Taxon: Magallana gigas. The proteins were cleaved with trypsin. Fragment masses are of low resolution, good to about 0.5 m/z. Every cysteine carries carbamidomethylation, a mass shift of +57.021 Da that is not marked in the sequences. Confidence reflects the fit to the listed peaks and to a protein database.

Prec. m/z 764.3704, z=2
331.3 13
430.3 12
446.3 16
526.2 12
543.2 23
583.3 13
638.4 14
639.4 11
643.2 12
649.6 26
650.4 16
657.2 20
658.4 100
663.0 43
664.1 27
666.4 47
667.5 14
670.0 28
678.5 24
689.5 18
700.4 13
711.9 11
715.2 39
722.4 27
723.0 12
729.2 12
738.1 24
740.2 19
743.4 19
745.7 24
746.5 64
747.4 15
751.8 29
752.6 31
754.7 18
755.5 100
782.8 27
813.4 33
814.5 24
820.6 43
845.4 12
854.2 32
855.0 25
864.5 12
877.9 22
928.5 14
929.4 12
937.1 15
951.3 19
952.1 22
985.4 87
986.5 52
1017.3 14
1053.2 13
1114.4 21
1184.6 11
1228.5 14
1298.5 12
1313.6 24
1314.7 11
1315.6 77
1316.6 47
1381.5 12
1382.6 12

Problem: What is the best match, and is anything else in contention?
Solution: {"VISNEGDFGYDALK": "very strong, 99%"}

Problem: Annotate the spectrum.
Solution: parent-H2O 2+ (755.5); y12 2+ (658.4); y9 (985.4); y12 (1315.6); y9 M+1 (986.5); y12 M+1 (1316.6); y6 (666.4); b7 or y13 2+ (715.2); y7 (813.4); b5 (543.2); y10 (1114.4); y4 (446.3); y11 (1228.5); y8 (928.5); y6 M+1 (667.5); b6-NH3 (583.3); y3 (331.3); y12-NH3 (1298.5); b13 M+1 (1382.6); b5-NH3 (526.2); b8-NH3 (845.4); b13 (1381.5)

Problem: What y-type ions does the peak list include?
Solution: y3, y4, y6, y7, y8, y9, y10, y11 and y12.

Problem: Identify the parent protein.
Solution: Heat shock protein 60 (A0A8W8MC43), residues 491 to 504 (shared; other genes: 4).

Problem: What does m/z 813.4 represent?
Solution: The peak at m/z 813.4 is the ion y7, which here means the last 7 residues (FGYDALK), charge 1+.

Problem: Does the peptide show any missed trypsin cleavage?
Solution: Zero.